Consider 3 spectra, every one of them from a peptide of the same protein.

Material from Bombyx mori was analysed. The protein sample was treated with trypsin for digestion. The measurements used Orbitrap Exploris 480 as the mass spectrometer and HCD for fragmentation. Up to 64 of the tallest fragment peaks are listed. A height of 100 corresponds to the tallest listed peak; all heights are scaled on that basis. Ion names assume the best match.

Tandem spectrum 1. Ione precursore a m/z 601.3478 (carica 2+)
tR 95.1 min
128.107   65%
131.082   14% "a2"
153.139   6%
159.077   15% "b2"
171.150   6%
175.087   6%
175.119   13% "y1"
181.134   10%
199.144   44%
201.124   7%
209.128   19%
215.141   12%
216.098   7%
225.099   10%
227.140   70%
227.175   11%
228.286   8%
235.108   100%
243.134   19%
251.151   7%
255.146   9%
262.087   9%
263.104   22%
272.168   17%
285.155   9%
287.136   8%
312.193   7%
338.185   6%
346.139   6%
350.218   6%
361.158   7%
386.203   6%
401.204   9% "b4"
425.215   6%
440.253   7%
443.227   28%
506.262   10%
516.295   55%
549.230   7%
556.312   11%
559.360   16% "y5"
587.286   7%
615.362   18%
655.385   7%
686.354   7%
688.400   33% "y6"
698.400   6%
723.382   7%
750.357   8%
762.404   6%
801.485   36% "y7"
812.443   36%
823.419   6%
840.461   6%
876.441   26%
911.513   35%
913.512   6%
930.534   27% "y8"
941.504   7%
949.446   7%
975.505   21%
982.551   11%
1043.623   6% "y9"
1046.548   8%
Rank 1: SALEIESIIAR [90%]

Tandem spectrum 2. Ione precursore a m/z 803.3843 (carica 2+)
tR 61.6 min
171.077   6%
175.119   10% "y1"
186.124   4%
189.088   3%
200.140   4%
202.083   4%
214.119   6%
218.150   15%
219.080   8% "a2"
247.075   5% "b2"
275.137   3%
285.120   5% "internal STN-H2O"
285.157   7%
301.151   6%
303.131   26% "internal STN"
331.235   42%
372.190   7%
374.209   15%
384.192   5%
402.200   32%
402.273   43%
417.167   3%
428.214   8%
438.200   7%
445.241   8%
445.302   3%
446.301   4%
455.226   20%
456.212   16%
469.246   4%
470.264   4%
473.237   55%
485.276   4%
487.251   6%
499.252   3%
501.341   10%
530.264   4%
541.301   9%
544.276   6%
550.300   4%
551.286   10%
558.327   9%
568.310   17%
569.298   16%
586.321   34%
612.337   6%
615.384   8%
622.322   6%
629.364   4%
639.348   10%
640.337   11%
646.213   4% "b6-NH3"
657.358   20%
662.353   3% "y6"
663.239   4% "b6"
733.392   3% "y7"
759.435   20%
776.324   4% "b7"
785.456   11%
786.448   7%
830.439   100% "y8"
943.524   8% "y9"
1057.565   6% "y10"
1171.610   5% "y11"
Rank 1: DMSTNNIPASGETLR [99%]

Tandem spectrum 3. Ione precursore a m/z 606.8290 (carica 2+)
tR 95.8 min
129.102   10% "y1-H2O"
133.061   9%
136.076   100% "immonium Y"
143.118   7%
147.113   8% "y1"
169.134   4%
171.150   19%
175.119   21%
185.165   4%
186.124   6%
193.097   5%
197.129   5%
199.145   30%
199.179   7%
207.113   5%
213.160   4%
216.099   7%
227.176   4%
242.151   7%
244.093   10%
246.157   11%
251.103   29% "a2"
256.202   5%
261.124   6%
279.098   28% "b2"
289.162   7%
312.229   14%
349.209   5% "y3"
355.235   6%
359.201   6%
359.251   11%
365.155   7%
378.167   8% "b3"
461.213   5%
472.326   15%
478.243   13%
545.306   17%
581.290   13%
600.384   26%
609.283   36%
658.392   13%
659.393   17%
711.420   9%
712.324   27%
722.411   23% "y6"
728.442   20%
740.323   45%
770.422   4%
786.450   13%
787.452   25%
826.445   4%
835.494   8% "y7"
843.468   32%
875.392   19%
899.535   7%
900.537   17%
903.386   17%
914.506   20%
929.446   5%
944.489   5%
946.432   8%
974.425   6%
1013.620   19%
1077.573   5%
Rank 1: DYVIPYLTTK [99%]
Likely also present: VVLLQISVPSR/2 at m/z 605.88, with 175.119 [y1] | 199.145 [b2] | 312.229 [b3] | 545.306 [y5] | 658.392 [y6] | 786.450 [y7] | 899.535 [y8]

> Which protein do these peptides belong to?
Leucine-rich PPR motif-containing protein, mitochondrial (A0A8R2AKA1).

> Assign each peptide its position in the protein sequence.
DMSTNNIPASGETLR (442-456), DYVIPYLTTK (457-466), SALEIESIIAR (651-661).

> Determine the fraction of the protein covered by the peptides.
In residues: 36 of 1309, or 3%.